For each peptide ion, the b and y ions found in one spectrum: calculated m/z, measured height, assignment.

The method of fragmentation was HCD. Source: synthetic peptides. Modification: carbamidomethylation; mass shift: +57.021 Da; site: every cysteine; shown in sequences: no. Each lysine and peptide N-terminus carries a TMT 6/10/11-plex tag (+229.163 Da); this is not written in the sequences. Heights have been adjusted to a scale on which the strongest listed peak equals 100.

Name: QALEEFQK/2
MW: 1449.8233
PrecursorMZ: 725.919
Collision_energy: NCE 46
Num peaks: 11
358.229 100 b1
376.276 27 y1
429.266 71 b2
504.334 13 y2
542.350 33 b3
651.403 11 y3
671.393 34 b4
780.445 6 y4
800.435 18 b5
909.488 3 y5
947.504 3 b6

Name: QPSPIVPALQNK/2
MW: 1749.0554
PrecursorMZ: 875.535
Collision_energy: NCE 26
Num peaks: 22
358.229 100 b1
376.276 7 y1
450.279 2 y6²⁺
455.282 3 b2
490.319 7 y2
542.314 18 b3
604.882 4 y9²⁺
618.377 7 y3
696.924 13 y11²⁺
731.461 4 y4
752.450 11 b5
802.498 1 y5
851.519 32 b6
899.551 61 y6
998.620 10 y7
1019.609 2 b8
1132.693 3 b9
1208.756 17 y9
1260.751 3 b10
1295.788 3 y10
1374.794 3 b11
1392.841 66 y11

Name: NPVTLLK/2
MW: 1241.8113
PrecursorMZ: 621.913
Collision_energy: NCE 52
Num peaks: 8
344.213 100 b1
376.276 40 y1
441.266 25 b2
489.360 20 y2
540.334 13 b3
602.444 6 y3
641.382 9 b4
703.492 6 y4

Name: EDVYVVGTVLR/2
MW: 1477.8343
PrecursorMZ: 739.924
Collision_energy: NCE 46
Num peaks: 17
175.119 60 y1
288.203 9 y2
359.213 19 b1
387.271 5 y3
474.240 100 b2
488.319 3 y4
573.308 58 b3
644.409 7 y6
736.371 84 b4
743.477 4 y7
835.440 38 b5
906.541 7 y8
934.508 6 b6
991.530 7 b7
1005.609 12 y9
1120.636 4 y10
1304.730 1 b10

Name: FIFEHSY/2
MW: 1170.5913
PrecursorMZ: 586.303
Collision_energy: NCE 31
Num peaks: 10
182.081 4 y1
269.113 8 y2
377.239 5 b1
406.172 7 y3
452.250 51 b5²⁺
490.323 12 b2
495.766 32 b6²⁺
637.391 18 b3
766.434 100 b4
903.493 7 b5

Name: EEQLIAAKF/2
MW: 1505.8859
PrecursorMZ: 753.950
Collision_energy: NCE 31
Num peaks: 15
359.213 34 b1
488.255 42 b2
523.344 28 y2
594.381 39 y3
616.314 58 b3
665.418 83 y4
671.411 100 b8²⁺
729.398 83 b4
778.502 57 y5
842.482 74 b5
891.586 30 y6
913.519 47 b6
984.556 31 b7
1019.645 28 y7
1148.688 25 y8

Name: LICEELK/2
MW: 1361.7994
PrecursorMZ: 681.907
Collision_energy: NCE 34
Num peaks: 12
343.254 100 b1
376.276 51 y1
456.338 57 b2
489.360 43 y2
616.369 16 b3
618.402 31 y3
745.412 29 b4
747.445 23 y4
874.454 48 b5
907.476 82 y5
987.538 23 b6
1020.560 77 y6

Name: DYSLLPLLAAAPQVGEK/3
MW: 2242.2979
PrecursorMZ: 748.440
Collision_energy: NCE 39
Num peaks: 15
376.276 21 y1
443.763 16 y6²⁺
505.318 7 y2
562.340 47 y3
595.292 9 b3
661.408 30 y4
708.377 41 b4
789.467 5 y5
821.461 100 b5
886.520 69 y6
957.557 6 y7
1028.594 4 y8
1031.597 38 b7
1144.682 4 b8
1286.756 4 b10